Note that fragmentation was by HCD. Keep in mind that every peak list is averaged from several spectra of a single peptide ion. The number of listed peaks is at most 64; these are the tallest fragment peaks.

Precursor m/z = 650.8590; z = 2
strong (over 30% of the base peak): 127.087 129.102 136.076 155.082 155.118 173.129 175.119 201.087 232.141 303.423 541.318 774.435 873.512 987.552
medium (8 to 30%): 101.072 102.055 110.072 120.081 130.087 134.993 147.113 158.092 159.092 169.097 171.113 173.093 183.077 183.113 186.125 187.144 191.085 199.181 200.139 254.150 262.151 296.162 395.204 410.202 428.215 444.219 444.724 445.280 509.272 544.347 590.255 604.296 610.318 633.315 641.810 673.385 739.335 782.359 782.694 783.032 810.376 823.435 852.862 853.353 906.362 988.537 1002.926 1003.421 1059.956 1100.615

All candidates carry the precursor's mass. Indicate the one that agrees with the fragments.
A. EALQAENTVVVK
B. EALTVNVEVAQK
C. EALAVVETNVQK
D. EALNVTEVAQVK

Answer: D
Matched b and y ion counts: 4 for A, 6 for B, 4 for C and 10 for D.

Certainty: 99%
Fragment assignments: y7 (774.435), b2 (201.087), y1-H2O (129.102), y8 (873.512), y9 (987.552), y1 (147.113), a2 (173.093), y1-NH3 (130.087), b2-H2O (183.077), y6 (673.385), b5-H2O (509.272), y4 (445.280), b3-H2O (296.162), imm(Q) (101.072), a1 (102.055), y5 (544.347), b4 (428.215), b4-H2O (410.202), y10 (1100.615), b6-H2O (610.318)